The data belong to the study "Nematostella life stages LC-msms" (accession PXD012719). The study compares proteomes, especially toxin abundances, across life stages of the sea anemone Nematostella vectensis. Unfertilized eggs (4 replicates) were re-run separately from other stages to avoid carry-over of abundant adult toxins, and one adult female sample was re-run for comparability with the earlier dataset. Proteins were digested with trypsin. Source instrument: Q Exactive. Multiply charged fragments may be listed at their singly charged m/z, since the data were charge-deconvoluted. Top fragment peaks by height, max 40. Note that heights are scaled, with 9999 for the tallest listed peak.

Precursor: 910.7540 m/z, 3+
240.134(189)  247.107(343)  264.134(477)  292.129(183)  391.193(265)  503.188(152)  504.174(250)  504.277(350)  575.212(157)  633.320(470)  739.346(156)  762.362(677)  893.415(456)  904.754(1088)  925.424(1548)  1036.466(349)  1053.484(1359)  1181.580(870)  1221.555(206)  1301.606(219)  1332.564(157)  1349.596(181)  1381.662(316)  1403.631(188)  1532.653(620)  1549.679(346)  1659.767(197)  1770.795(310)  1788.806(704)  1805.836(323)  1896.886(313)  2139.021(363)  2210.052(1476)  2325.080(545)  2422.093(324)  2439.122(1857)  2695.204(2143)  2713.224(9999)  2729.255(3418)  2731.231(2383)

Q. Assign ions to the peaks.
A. 391.19 = y3 +SER; 504.28 = y4 +I; 633.32 = y5 +E; 762.36 = y6 +E; 925.42 = y7 +Y; 1053.48 = y8 +Q; 1181.58 = y9 +K; 1381.66 = y11 +AE; 1896.89 = y15; 2139.02 = y17 +LE; 2210.05 = y18 +A; 2325.08 = y19 +D; 2439.12 = y20 +N; 1301.61 = y21^2 +Y; 292.13 = b2 +QY; 1349.60 = b11; 1549.68 = b13 +AE; 1805.84 = b15 +KQ; 1036.47 = y8-NH3; 2422.09 = y20-NH3; 503.19 = b4-H2O; 504.17 = b4-NH3; 575.21 = b5-NH3; 1332.56 = b11-NH3; 1532.65 = b13-NH3; 1659.77 = b14-H2O; 1788.81 = b15-NH3; 264.13 = a2; 904.75 = prec-H2O^3

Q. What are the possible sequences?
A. QYNDALERTEEAEKQYEEISER (99%)

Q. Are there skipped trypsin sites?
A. Missed after R8 and K14; count 2.

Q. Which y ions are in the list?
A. y3, y4, y5, y6, y7, y8, y9, y11, y15, y17, y18, y19, y20 and y21.

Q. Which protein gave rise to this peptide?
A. Tropomyosin (NEMVEDRAFT_v1g237239, Q6S5G5), residues 105 to 126.

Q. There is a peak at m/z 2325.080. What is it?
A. What appears at m/z 2325.080 is y19, namely the last 19 residues (DALERTEEAEKQYEEISER), charge 1+.